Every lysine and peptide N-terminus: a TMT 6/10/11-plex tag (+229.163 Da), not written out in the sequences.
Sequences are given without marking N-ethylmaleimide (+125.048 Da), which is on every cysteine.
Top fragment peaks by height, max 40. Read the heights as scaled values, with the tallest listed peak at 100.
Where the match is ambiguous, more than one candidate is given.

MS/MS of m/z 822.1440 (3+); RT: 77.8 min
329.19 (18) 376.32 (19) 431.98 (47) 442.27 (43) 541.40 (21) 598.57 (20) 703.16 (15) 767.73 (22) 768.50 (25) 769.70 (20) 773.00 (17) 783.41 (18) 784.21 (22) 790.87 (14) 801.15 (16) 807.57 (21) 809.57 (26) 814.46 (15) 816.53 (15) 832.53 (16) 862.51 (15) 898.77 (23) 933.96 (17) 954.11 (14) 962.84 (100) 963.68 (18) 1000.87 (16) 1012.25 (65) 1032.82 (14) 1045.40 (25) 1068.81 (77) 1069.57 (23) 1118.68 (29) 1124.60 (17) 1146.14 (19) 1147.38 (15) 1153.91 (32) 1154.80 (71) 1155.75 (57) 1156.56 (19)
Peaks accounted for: 376.32 y1 +K | 862.51 y3 +EK | 431.98 y3++ | 1124.60 y5 +FD | 898.77 y11++ | 933.96 y12++ +A | 962.84 y13++ +G | 1012.25 y14++ +V | 1068.81 y15++ +L | 329.19 b1 +V | 442.27 b2 +L | 541.40 b3 +V | 783.41 b6 +GAN | 1045.40 b15++ | 832.53 y10-H2O++ | 598.57 b4 or y6++ | 816.53 p-H2O+++
ID: VLVGANFEE(-18.01)VAFDEKK
Reliability: uncertain, 50%
Could also be: VLVGANFE(-18.01)EVAFDEKK - outside chance, 20%; VLVGANFEEVAFD(-18.01)EKK - outside chance, 15%
Protein: Protein disulfide-isomerase (P4hb, P09103) | Protein positions: 373-388

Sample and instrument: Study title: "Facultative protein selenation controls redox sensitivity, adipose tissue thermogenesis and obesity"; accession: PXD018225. Species: Mus musculus. Enzyme used for proteolysis: trypsin. Measured on LTQ Orbitrap Velos (CID). MS2 resolution: low (0.5 m/z tolerance).